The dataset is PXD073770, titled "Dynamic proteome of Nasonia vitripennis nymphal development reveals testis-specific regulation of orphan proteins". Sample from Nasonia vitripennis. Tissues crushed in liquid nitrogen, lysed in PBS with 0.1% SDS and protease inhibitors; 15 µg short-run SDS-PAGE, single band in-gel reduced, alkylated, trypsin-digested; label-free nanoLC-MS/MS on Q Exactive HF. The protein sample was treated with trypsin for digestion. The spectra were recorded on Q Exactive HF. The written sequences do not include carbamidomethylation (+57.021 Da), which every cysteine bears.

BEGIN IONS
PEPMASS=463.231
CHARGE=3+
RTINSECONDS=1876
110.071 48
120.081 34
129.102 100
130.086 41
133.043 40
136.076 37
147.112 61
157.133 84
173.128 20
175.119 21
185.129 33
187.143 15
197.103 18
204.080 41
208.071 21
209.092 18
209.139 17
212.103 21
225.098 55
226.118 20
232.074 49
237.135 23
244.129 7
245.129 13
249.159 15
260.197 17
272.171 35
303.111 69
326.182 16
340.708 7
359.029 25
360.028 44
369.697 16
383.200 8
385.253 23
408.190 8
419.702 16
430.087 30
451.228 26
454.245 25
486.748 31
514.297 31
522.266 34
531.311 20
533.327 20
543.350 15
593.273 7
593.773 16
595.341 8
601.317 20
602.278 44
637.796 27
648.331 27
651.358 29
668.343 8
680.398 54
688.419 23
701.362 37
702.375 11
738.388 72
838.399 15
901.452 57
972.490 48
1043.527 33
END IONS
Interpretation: IACAAYSHELPR
Probability correct: 99%
Modifications: only the fixed ones | Elemental formula: C60H94N18O18S | Monoisotopic mass: 1386.6714 Da | Species: Nasonia vitripennis
Peak assignments: y1 = 175.119 | y2 = 272.171 | y3 = 385.253 | y4 = 514.297 | y5 = 651.358 | y5^2 = 326.182 | y6 = 738.388 | y6^2 = 369.697 | y7 = 901.452 | y7^2 = 451.228 | y8 = 972.490 | y8^2 = 486.748 | y9 = 1043.527 | y9^2 = 522.266 | y10^2 = 602.278 | y11^2 = 637.796 | b2 = 185.129 | y10-18^2 = 593.273 | y10-17^2 = 593.773 | a2 = 157.133 | internal SH-28 = 197.103 | internal AC-28 = 204.080 | internal SH = 225.098 | internal AC = 232.074 | internal ACA = 303.111 | Imm-H = 110.071 | Imm-C(cam) = 133.043 | Imm-Y = 136.076